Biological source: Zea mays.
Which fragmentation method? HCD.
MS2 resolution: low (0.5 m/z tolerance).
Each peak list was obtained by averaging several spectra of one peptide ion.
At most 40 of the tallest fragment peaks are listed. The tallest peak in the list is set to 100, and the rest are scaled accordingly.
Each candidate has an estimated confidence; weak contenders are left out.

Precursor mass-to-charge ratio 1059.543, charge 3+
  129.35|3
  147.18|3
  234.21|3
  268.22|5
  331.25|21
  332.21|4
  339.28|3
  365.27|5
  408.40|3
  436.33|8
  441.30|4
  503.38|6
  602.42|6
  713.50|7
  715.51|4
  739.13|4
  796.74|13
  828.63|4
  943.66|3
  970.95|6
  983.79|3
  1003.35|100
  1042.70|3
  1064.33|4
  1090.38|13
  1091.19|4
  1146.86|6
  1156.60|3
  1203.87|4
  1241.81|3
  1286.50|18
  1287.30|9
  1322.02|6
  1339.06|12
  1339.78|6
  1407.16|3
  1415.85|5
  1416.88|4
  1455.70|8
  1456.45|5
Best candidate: GLPPGLAPAFEPLRDDDFPEVDIIVGDPSK, probability 99%
PTMs: none | Formula: C145H222N34O46 | Monoisotopic mass: 3175.6077 Da | Matched intensity: 30% | Bonds covered: 16 of 29
Ions assigned: 147.18 -> y1; 234.21 -> y2; 268.22 -> b3; 331.25 -> y3; 365.27 -> b4; 503.38 -> y5; 602.42 -> y6; 715.51 -> y7; 828.63 -> y8; 943.66 -> y9; 1042.70 -> y10; 1064.33 -> y19++; 1286.50 -> y23++; 1322.02 -> y24++; 1415.85 -> y13; 1416.88 -> b14